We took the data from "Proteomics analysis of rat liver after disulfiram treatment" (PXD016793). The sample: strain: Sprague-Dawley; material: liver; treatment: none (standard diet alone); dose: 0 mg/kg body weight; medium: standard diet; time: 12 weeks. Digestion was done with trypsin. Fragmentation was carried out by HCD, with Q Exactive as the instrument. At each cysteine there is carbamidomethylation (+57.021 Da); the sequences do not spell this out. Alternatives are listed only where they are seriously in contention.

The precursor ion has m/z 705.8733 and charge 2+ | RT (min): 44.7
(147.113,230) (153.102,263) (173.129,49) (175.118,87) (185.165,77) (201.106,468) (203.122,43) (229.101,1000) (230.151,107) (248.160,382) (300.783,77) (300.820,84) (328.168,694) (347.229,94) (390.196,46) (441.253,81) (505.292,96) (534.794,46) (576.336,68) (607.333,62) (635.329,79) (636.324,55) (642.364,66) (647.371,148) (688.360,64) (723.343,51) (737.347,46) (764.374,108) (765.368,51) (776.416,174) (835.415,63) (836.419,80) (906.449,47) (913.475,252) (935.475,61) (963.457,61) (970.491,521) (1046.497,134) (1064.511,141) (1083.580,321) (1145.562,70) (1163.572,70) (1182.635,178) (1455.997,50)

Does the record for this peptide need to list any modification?
None to report.

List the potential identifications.
PMVLGHEAAGTVTK, 99%

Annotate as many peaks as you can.
147.11 (y1) | 201.11 (a2) | 229.10 (b2) | 230.15 (y2-H2O) | 248.16 (y2) | 328.17 (b3) | 347.23 (y3) | 441.25 (b4) | 505.29 (y5) | 576.34 (y6) | 607.33 (a6) | 635.33 (b6) | 647.37 (y7) | 764.37 (b7) | 776.42 (y8) | 835.42 (b8) | 906.45 (b9) | 913.48 (y9) | 935.48 (a10) | 963.46 (b10) | 970.49 (y10) | 1046.50 (b11-H2O) | 1064.51 (b11) | 1083.58 (y11) | 1145.56 (b12-H2O) | 1163.57 (b12) | 1182.64 (y12)

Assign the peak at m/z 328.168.
The peak at m/z 328.168 is assigned to b3, which represents the first 3 residues (PMV), charge 1+.

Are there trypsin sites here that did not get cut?
The peptide contains none.

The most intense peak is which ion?
m/z 229.101 is labelled b2, which refers to the first 2 residues (PM), charge 1+.